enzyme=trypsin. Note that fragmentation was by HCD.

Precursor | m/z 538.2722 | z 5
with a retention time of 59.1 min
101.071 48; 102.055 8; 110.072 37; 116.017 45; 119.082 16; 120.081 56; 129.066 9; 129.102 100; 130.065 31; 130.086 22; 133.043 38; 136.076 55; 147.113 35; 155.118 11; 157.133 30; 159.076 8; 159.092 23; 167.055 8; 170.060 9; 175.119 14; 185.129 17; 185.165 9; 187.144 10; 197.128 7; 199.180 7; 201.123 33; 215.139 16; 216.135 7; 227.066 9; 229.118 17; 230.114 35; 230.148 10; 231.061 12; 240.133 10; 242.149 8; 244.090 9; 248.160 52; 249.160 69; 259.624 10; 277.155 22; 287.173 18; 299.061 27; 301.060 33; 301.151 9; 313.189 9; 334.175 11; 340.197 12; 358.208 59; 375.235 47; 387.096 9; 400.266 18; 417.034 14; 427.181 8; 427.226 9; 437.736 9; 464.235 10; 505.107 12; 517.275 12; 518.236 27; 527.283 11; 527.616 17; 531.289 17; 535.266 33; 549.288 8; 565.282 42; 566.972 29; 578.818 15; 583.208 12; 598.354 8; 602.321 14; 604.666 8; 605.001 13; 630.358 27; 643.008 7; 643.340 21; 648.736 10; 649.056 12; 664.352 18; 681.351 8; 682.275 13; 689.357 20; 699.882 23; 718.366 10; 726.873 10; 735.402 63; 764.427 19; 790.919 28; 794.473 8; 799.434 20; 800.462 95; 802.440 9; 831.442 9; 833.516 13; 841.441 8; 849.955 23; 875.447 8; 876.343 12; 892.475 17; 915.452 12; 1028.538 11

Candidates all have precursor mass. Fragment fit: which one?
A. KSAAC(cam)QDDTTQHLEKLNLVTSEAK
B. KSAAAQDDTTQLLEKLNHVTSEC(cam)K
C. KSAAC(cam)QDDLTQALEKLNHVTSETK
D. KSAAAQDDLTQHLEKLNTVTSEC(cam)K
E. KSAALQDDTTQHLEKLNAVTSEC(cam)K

Candidate C. The counts of b and y ions that match are 12 for A, 6 for B, 23 for C, 6 for D and 4 for E.

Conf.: high
What each peak is: 101.07 = immonium Q; 102.06 = immonium E; 110.07 = immonium H; 129.10 = y1-H2O; 130.09 = y1-NH3; 133.04 = immonium C(cam); 147.11 = y1; 216.14 = b2; 230.11 = internal SAA; 230.15 = y2-H2O; 248.16 = y2; 259.62 = b5++; 287.17 = b3; 301.15 = internal TQA; 313.19 = internal QAL; 340.20 = b4-H2O; 358.21 = b4; 464.24 = y4; 518.24 = b5; 565.28 = y5; 566.97 = y15+++; 578.82 = y10++; 604.67 = y16+++; 605.00 = y16+++ M+1; 643.01 = y17+++; 643.34 = y11++; 664.35 = y6; 681.35 = y18+++; 699.88 = y12++; 735.40 = y13++; 790.92 = y14-NH3++; 799.43 = y14++; 841.44 = y15-NH3++; 849.96 = y15++; 876.34 = b8; 915.45 = y8; 1028.54 = y9